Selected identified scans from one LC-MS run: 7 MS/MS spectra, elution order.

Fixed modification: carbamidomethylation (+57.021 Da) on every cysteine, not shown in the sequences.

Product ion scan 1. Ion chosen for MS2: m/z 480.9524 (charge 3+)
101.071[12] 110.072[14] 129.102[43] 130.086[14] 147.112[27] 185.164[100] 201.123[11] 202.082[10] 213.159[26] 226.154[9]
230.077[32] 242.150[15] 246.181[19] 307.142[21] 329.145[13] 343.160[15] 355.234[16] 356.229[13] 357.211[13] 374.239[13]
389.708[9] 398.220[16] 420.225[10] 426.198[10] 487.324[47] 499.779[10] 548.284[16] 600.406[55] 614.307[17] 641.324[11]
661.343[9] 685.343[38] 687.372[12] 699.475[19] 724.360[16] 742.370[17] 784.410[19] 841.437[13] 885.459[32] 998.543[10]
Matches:
1. KPTEQGTVLLQVK, 0.99
Elemental formula: C64H113N17O20 | Mass error: +0.4 ppm
Peak annotations:
- 600.406: y5
- 487.324: y4
- 129.102: y1-H2O
- 147.112: y1
- 699.475: y6
- 246.181: y2
- 742.370: b7
- 355.234: int. LLQ
- 724.360: b7-H2O
- 130.086: y1-NH3
- 357.211: y3-NH3
- 374.239: y3
- 356.229: y3-H2O
- 841.437: b8
- 101.071: imm. Q
- 641.324: b6
- 226.154: b2
Probably co-isolated: IVNDLTVHQLCK [z=3] - b2 213.159, y2 307.142, y3 420.225, y4 548.284, y5 685.343, y6 784.410, y7 885.459, y8 998.543

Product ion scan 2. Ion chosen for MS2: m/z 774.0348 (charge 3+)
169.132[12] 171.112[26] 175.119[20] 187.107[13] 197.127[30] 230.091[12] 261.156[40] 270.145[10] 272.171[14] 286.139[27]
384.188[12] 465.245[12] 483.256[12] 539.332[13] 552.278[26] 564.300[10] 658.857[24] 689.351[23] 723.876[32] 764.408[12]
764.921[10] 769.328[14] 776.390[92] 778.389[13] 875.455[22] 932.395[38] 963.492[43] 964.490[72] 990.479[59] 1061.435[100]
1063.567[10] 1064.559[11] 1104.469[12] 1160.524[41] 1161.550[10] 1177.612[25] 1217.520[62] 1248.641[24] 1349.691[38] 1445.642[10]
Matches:
1. DVLHSCGYEVGLDVSNNTVNK, 0.99
Elemental formula: C97H154N28O36S | Mass error: +1.1 ppm
Peak annotations:
- 1061.435: b9
- 776.390: y7
- 1217.520: b11
- 990.479: y9
- 261.156: y2
- 932.395: b8
- 286.139: int. EVG
- 552.278: b5
- 171.112: int. GL
- 689.351: y6
- 875.455: y8
- 769.328: b7
- 187.107: a2
- 465.245: b4
- 1445.642: b13

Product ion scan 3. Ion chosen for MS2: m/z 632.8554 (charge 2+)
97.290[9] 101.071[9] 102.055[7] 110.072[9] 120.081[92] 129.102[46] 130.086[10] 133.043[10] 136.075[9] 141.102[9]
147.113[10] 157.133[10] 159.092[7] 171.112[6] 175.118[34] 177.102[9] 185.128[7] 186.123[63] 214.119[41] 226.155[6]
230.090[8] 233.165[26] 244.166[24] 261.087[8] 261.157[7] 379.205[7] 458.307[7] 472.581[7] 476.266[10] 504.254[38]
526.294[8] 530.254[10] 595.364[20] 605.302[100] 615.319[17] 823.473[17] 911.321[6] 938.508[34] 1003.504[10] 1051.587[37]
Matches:
1. NVLDEVHAVLR, 0.99
Elemental formula: C55H93N17O17 | Mass error: +2.1 ppm
Peak annotations:
- 186.123: a2
- 214.119: b2
- 1051.587: y9
- 938.508: y8
- 175.118: y1
- 595.364: y5
- 823.473: y7
- 110.072: imm. H
- 526.294: y9 2+
- 102.055: imm. E
- 458.307: y4

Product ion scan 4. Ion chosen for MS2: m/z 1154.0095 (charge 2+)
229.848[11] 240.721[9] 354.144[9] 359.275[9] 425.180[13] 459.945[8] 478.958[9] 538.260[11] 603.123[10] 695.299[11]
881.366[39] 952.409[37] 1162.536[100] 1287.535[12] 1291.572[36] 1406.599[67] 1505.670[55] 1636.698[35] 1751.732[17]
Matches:
1. GLEGGAADMVDEPLAGEEDFER, 0.90
Elemental formula: C96H147N25O39S | Mass error: +1.5 ppm
Peak annotations:
- 1162.536: y10
- 1406.599: y12
- 1505.670: y13
- 881.366: y7
- 952.409: y8
- 1291.572: y11
- 1636.698: y14
- 1751.732: y15
- 695.299: y5
- 538.260: b7-H2O

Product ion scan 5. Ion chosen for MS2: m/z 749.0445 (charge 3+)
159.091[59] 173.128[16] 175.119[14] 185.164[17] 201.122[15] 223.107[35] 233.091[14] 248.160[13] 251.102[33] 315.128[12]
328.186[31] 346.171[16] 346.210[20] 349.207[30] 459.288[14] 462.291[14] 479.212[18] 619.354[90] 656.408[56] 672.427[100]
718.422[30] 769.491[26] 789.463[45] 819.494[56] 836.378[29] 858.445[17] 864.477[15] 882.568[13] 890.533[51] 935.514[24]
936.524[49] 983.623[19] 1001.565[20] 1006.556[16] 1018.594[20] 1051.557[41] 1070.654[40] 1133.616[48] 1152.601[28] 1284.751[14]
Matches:
1. KQVSYDDFQQAAEYLIAQK, 0.90
Elemental formula: C101H153N25O33 | Mass error: +2.4 ppm
Peak annotations:
- 718.422: y6-NH3
- 836.378: b7
- 935.514: y8
- 346.210: y3
- 1006.556: y9
- 864.477: y7
- 459.288: y4
Probably co-isolated: YSLDQAFPLLTTK [z=2] - y2 248.160, b2 251.102, y3 349.207, y4 462.291, b4 479.212, y6 672.427, y7 819.494, y8 890.533, y9 1018.594, y10 1133.616

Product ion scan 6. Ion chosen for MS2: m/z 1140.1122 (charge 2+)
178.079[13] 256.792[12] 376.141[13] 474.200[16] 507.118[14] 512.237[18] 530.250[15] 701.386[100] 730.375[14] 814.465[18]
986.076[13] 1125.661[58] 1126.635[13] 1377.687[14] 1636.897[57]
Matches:
1. IAETDLPLDWPTLLPELSQK, 0.90
Elemental formula: C105H167N23O33 | Mass error: +0.1 ppm
Peak annotations:
- 701.386: y6
- 1125.661: y10
- 1636.897: y14
- 512.237: b5-H2O
- 814.465: y7
- 530.250: b5

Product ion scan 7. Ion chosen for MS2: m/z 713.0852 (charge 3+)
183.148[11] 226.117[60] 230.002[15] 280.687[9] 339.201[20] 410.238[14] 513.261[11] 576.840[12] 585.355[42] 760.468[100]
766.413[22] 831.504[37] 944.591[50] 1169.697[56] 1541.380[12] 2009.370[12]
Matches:
1. QAALELASLAPQLAPILYVR, 0.90
Elemental formula: C99H165N25O27 | Mass error: +1.4 ppm
Peak annotations:
- 760.468: y6
- 226.117: int. PQ
- 1169.697: y10
- 944.591: y8
- 585.355: y10 2+
- 831.504: y7
- 766.413: b8-H2O
- 339.201: int. PQL
- 410.238: int. LAPQ
- 576.840: y10-NH3 2+
- 513.261: b5

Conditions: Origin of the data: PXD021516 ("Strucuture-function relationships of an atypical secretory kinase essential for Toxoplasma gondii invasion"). Source species: Toxoplasma gondii GT1. The protease here was trypsin. Data acquired on Q Exactive Plus.